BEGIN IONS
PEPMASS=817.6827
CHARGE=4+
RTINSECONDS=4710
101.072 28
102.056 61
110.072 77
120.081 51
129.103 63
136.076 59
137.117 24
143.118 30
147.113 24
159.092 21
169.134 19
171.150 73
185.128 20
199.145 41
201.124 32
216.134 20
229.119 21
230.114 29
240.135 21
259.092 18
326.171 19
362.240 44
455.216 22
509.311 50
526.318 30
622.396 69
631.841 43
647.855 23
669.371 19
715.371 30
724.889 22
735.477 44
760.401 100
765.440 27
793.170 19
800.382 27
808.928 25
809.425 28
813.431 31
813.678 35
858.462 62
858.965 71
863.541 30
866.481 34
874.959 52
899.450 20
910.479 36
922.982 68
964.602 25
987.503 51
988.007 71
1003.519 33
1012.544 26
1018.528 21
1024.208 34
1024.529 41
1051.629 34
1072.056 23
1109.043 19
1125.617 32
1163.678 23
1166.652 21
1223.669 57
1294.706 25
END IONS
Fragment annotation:
147.113 y1 +K
362.240 y3 +SK
509.311 y4 +F
622.396 y5 +L
735.477 y6 +I
863.541 y7 +Q
1051.629 y9 +ST
526.318 y9++
1166.652 y10 +D
1223.669 y11 +G
1294.706 y12 +A
647.855 y12++
874.959 y16++
910.479 y17++ +A
1003.519 y18++ +W
1072.056 y19++ +H
199.145 b2 +VV
800.382 b7
899.450 b8 +V
1012.544 b9 +L
1125.617 b10 +L
631.841 b11++ +H
724.889 b12++ +W
760.401 b13++ +A
808.928 b14++ +P
858.462 b15++ +V
922.982 b16++ +E
987.503 b17++ +E
1109.043 b20++ +AGD
129.103 y1-H2O
171.150 a2
813.431 precursor-NH3++++
201.124 internal VE-CO
216.134 internal SK
229.119 internal VE
230.114 internal TQ
259.092 internal EE
326.171 internal PVE
455.216 internal PVEE
101.072 imm(Q)
102.056 imm(E)
110.072 imm(H)
120.081 imm(F)
159.092 imm(W)
809.425 b14++ M+1
813.678 precursor-NH3++++ M+1
858.965 b15++ M+1
988.007 b17++ M+1
Matches:
  VVEKDNDVLLHWAPVEEAGDSTQILFSKK - almost certain, 99%
Chemical formula: C147H231N37O47 | Calculated mass: 3266.6823 Da | Matched intensity: 81% | Source protein: TBC1 domain family member 17 (TBC1D17, Q9HA65) | Position in protein: 37-65 | Taxon: Homo sapiens | Precursor neutral mass: 3266.702 Da | Residues whose order the peaks leave open: E3-D7, S21-T22, S27-K28

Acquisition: This sample is of Homo sapiens origin. Sample details: extract: whole proteome; method: triplex SILAC (light/medium/heavy), basic reversed-phase fractionation, Q Exactive; silac mix: light DMSO, medium lenalidomide 1 uM, heavy lenalidomide 10 uM; fraction: 12. The protease here was trypsin. Fragmentation | HCD.